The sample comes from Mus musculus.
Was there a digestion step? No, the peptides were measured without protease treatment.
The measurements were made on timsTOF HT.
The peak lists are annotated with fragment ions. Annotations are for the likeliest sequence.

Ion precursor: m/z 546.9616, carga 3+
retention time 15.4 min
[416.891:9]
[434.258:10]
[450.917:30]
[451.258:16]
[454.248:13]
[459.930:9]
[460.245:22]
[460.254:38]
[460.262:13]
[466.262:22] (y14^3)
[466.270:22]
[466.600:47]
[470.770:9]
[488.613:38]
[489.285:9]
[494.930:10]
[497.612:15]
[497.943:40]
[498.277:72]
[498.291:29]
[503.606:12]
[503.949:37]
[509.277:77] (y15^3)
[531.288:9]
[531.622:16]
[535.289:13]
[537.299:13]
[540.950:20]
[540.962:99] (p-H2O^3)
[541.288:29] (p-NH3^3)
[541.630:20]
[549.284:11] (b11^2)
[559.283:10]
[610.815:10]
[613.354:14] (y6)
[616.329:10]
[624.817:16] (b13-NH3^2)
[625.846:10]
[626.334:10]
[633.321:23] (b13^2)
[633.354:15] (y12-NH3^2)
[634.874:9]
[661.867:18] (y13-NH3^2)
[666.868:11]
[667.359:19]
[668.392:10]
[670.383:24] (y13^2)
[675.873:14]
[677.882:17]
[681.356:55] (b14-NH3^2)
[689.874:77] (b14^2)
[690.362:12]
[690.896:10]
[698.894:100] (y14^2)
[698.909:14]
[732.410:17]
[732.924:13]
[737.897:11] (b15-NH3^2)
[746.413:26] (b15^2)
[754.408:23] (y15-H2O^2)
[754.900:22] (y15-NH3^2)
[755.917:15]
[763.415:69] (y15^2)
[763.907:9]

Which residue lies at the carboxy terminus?
E (glutamate).

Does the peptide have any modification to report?
Yes, the peptide is modified: acetylation on the N-terminus.

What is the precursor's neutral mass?
Computed: 1637.863 Da. Method: (m/z − 1.00728) × 3.

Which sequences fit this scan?
* [Acetyl]-AEGGGGSRRRAPALLE 99%